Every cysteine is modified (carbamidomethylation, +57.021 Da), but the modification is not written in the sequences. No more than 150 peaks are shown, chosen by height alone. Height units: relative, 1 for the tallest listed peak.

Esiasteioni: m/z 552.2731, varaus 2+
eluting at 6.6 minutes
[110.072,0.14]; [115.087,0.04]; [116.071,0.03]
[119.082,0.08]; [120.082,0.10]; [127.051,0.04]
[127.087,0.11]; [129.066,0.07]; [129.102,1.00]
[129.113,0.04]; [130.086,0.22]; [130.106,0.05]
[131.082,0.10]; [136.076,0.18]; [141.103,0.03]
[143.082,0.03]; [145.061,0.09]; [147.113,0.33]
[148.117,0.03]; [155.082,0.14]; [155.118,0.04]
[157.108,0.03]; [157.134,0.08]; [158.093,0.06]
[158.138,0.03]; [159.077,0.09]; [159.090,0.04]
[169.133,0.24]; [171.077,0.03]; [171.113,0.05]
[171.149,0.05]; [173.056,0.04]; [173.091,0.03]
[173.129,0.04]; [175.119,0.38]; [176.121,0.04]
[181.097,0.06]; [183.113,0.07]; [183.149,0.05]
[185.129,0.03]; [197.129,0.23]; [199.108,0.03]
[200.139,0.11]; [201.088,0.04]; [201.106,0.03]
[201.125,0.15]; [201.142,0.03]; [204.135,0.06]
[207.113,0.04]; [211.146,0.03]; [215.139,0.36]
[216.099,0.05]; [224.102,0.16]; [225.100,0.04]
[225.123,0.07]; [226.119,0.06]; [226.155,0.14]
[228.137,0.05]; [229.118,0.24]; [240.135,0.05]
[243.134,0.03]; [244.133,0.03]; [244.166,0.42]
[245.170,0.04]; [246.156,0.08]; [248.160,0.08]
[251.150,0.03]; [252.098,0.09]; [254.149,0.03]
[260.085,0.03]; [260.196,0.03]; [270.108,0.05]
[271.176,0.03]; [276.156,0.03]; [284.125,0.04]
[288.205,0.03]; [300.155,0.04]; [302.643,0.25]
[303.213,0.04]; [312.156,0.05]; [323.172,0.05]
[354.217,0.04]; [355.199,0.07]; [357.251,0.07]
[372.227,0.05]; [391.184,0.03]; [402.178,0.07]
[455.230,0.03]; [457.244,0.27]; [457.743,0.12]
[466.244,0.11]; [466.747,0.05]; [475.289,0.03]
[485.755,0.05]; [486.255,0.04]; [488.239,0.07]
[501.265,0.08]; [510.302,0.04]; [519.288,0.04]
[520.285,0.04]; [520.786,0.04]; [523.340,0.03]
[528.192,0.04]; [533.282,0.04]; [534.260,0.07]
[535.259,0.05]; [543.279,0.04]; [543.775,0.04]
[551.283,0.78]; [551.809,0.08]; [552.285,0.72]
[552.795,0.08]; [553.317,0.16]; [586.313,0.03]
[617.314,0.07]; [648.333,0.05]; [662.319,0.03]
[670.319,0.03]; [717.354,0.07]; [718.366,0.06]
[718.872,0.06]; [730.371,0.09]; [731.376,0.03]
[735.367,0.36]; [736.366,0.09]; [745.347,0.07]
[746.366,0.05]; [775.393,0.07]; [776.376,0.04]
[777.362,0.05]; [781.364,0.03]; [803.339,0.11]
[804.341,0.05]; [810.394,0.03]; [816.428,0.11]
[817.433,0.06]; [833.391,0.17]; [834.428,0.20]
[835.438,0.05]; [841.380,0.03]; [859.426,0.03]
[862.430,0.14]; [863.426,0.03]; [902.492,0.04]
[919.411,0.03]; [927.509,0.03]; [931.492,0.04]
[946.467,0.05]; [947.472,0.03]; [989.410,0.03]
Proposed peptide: DGPVSFEQPK (99%)
PTMs: none; Elemental formula: C49H74N12O17; Calculated mass: 1102.5295 Da; Mass error: +2.0 ppm; Intensity explained: 33%; Protein's organism: Brachypodium distachyon; Observed mass: 1102.532 Da; Residues whose order the peaks leave open: D1-G2
Explained peaks: 120.082 -> Imm-F, 129.102 -> y1-18, 130.086 -> y1-17, 130.106 -> y1-18 M+1, 145.061 -> a2, 147.113 -> y1, 148.117 -> y1 M+1, 173.056 -> b2, 226.155 -> y2-18, 244.166 -> y2, 245.170 -> y2 M+1, 252.098 -> b3-18, 254.149 -> GPV internal, 270.108 -> b3, 354.217 -> y3-18, 355.199 -> y3-17, 372.227 -> y3, 457.244 -> y8-18(2+), 457.743 -> y8-18(2+) M+1, 466.244 -> y8(2+), 466.747 -> y8(2+) M+1, 485.755 -> y9-18(2+), 486.255 -> y9-18(2+) M+1, 501.265 -> y4, 648.333 -> y5, 717.354 -> y6-18, 735.367 -> y6, 736.366 -> y6 M+1, 816.428 -> y7-18, 817.433 -> y7-18 M+1, 834.428 -> y7, 835.438 -> y7 M+1, 931.492 -> y8

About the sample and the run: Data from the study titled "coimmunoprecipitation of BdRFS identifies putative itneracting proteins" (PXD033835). Taxonomy: Brachypodium distachyon. Conditions of this sample: material: leaf; health: healthy; extract: co-immunoprecipitation eluate, in-gel trypsin digest. Proteins were cut into peptides with trypsin. Setup: Q Exactive HF, HCD.